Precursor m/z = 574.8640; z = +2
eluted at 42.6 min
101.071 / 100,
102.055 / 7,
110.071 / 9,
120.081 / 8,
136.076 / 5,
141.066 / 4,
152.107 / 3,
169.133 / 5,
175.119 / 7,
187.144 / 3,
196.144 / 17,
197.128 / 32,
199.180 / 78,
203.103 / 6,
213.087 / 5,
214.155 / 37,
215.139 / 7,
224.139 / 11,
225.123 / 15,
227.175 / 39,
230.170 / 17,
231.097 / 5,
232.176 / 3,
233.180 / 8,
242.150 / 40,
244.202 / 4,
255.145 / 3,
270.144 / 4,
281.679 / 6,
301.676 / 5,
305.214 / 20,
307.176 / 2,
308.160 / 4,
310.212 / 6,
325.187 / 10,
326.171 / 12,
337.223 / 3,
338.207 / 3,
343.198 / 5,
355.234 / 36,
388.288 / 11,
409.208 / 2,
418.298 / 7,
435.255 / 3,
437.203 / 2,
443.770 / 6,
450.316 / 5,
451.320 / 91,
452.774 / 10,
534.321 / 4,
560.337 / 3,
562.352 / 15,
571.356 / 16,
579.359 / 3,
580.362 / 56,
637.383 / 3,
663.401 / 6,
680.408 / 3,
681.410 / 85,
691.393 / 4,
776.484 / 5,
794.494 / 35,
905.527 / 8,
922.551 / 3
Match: LLQLTEK[+304.2071] - 0.98
Modified residues: a TMTpro tag on K7 | Calculated monoisotopic mass: 1147.7137 Da | Error: -0.2 ppm | Intensity explained: 77% | Measured neutral mass: 1147.713 Da | Residues the ladder does not order: none
Matched peaks: 101.071 [immonium Q], 102.055 [immonium E], 187.144 [int(LT-CO)], 197.128 [int(LT-H2O)], 199.180 [a2], 203.103 [int(TE-CO)], 213.087 [int(TE-H2O)], 214.155 [int(LQ-CO)], 215.139 [int(LT)], 227.175 [b2], 231.097 [int(TE)], 242.150 [int(LQ)], 305.214 [intact tag], 325.187 [int(QLT-H2O)], 337.223 [b3-H2O], 338.207 [b3-NH3], 343.198 [int(QLT)], 355.234 [b3], 451.320 [y1], 452.774 [y5-H2O++], 562.352 [y2-H2O], 580.362 [y2], 663.401 [y3-H2O], 681.410 [y3], 776.484 [y4-H2O], 794.494 [y4], 905.527 [y5-NH3], 922.551 [y5]

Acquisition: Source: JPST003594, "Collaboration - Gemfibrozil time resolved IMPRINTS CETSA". Sample species: Homo sapiens. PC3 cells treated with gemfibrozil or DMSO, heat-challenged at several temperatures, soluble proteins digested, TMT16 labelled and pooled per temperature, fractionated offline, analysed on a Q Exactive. Recorded for this sample: strain: PC3; fraction: 12. The enzyme used for digestion was trypsin. Fragment spectra were generated by HCD and measured on Q Exactive.